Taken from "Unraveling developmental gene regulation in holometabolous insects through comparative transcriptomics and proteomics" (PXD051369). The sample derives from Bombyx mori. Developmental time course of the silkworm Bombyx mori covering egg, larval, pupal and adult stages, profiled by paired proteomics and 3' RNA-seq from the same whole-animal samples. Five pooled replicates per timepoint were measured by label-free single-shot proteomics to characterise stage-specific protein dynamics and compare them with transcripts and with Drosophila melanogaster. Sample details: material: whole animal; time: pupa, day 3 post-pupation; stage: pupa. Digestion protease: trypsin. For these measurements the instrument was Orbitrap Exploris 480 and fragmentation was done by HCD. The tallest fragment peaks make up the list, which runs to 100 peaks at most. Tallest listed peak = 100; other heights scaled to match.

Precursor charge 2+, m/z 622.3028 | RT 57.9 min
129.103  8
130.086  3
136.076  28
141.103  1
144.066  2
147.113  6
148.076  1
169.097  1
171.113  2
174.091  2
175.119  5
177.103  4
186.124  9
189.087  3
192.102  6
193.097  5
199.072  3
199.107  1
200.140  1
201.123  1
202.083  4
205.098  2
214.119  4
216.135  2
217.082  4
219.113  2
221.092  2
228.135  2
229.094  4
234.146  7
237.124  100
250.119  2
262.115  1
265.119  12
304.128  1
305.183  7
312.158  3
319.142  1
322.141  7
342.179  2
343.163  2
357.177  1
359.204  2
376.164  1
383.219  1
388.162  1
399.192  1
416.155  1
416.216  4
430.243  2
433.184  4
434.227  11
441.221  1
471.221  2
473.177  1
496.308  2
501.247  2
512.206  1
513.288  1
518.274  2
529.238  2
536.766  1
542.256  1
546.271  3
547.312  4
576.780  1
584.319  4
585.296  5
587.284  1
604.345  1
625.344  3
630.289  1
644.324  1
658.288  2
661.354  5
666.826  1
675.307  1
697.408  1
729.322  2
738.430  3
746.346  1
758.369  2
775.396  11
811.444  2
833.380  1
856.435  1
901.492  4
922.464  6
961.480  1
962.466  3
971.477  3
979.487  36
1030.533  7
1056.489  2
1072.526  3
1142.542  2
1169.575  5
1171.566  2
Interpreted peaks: 147.113 -> y1, 234.146 -> y2, 305.183 -> y3, 434.227 -> y4, 547.312 -> y5, 661.354 -> y6, 775.396 -> y7, 922.464 -> y8, 979.487 -> y9, 1142.542 -> y10, 265.119 -> b2, 322.141 -> b3, 129.103 -> y1-18, 130.086 -> y1-17, 216.135 -> y2-18, 416.216 -> y4-18, 644.324 -> y6-17, 758.369 -> y7-17, 961.480 -> y9-18, 962.466 -> y9-17, 304.128 -> b3-18, 237.124 -> a2, 177.103 -> internal GF-28, 193.097 -> internal YG-28, 200.140 -> internal NI-28, 205.098 -> internal GF, 221.092 -> internal YG, 228.135 -> internal NI, 229.094 -> internal NN, 319.142 -> internal GFN, 342.179 -> internal NNI, 357.177 -> internal NIE, 376.164 -> internal FNN, 433.184 -> internal GFNN, 471.221 -> internal NNIE, 136.076 -> immonium Y
Sequence: TYGFNNIEASK
ID confidence: 0.99
Competing matches: n/a
PTMs: none
Theoretical neutral mass: 1242.5881 Da
Error: +2.4 ppm
Specificity: one end was not made by the enzyme
Stretches of unproven order: none